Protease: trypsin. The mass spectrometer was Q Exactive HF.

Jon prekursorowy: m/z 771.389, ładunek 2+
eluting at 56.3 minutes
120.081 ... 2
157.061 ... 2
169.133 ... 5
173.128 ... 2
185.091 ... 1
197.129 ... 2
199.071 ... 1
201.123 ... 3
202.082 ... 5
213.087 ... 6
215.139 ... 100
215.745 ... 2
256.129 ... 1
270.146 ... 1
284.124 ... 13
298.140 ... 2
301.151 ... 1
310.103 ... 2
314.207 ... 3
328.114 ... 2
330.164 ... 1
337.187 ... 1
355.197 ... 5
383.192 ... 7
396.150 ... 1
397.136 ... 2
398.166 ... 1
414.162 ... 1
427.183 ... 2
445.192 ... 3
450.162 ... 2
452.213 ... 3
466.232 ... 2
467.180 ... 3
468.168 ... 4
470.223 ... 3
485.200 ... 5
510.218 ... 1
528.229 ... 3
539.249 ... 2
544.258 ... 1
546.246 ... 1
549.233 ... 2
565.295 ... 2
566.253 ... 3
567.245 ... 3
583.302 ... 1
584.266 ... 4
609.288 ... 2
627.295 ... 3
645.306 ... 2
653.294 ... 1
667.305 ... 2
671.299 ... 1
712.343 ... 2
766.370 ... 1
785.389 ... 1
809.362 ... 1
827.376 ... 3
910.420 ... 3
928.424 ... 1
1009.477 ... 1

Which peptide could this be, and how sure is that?
SNPDAVSLEDTVVPV 0.99

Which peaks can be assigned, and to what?
173.128 [int SL-CO], 185.091 [int PD-CO], 197.129 [y2-H2O+], 201.123 [int SL], 202.082 [b2+], 213.087 [int PD], 215.139 [y2+], 284.124 [int PDA], 314.207 [y3+], 330.164 [int SLE], 383.192 [int PDAV], 396.150 [b4-H2O+], 397.136 [b4-NH3+], 398.166 [int NPDA], 414.162 [b4+], 445.192 [int SLED], 468.168 [b5-NH3+], 470.223 [int PDAVS], 485.200 [b5+], 566.253 [b6-H2O+], 567.245 [b6-NH3+], 584.266 [b6+], 653.294 [b7-H2O+], 671.299 [b7+], 766.370 [b8-H2O+]

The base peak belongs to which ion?
The peak at m/z 215.139 comes from y2+, that is, the last 2 residues (PV), charge 1+.

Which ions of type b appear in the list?
b2, b4, b5, b6 and b7.